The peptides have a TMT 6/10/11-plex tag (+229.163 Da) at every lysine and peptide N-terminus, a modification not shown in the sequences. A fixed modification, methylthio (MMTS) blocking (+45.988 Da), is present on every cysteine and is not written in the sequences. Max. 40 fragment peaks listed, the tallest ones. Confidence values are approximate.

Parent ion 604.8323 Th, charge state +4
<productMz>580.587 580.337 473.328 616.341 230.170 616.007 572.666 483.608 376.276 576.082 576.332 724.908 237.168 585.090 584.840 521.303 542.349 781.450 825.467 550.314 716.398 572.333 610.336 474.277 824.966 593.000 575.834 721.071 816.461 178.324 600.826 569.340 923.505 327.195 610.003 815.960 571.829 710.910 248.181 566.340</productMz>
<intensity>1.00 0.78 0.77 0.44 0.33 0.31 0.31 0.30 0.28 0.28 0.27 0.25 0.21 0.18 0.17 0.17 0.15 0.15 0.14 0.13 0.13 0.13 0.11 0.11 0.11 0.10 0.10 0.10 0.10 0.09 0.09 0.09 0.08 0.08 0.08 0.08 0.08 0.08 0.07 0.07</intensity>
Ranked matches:
* RAETSTKSELSQS(ph)PK (prob. 90%)
Mods: phosphorylation on S13
Formula: C91[13C]12H178N24[15N]3O36P
Calculated monoisotopic mass: 2415.2979 Da
Share of listed intensity explained: 62%
Bonds covered: 6 of 14
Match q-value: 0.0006
Measured neutral mass: 2415.300 Da
Order taken from the database: R1-E9
Explained peaks:
* 230.17 = cleaved tag
* 237.17 = y2 2+
* 376.28 = y1
* 473.33 = y2
* 483.61 = b9 3+
* 521.30 = b10 3+
* 542.35 = y3-H3PO4
* 550.31 = b11 3+
* 580.34 = prec-H3PO4 4+
* 580.59 = prec-H3PO4 4+ iso1
* 593.00 = b12 3+
* 716.40 = b9-NH3 2+
* 724.91 = b9 2+
* 781.45 = b10 2+
* 815.96 = b11-H2O 2+
* 816.46 = b11-NH3 2+
* 824.97 = b11 2+
* 825.47 = b11 2+ iso1
* 923.51 = b13-H3PO4 2+

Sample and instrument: Organism: Mus musculus. The sample: strain: C57BL/6J; material: quadriceps muscle; extract: TiO2 phosphopeptide enrichment (acetyl-lysine flow-through); sex: male; mixed groups: young, aged, aged + Corylin, pooled reference. Protease: trypsin. The instrument was Orbitrap Fusion Lumos.